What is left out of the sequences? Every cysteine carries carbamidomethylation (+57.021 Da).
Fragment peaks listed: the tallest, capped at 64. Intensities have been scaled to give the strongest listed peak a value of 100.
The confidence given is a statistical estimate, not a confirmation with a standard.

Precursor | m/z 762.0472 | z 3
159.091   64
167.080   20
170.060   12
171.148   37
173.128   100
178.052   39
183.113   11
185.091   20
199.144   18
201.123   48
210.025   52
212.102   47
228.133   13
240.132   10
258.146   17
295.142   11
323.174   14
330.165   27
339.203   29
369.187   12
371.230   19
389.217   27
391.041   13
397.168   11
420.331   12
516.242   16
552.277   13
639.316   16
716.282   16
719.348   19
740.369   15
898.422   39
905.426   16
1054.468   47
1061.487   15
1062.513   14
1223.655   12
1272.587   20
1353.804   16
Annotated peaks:
m/z 389.217: y3
m/z 552.277: y4
m/z 639.316: y5
m/z 740.369: y6
m/z 898.422: y8
m/z 1061.487: y9
m/z 1272.587: y11
m/z 201.123: b2
m/z 330.165: b3
m/z 516.242: b4
m/z 1223.655: b11
m/z 258.146: y2-NH3
m/z 183.113: b2-H2O
m/z 173.128: a2
m/z 212.102: internal NP
m/z 228.133: internal IN
m/z 159.091: Imm-W
Possible sequences:
1. SLEWIGVINPNYGTTSYNQK (0.99)
Mods: none
Formula: C103H154N26O33
Share of listed intensity explained: 52%
Bond coverage: 10 of 19
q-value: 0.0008
Residues whose order the peaks leave open: S1-L2, I5-N9, P10-N11, G13-T14, N18-K20

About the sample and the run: Source organism: Mus musculus. Proteins were digested with trypsin. Instrument | Q Exactive HF. Where isotope peaks gave a fragment's charge, it was converted to its singly charged m/z.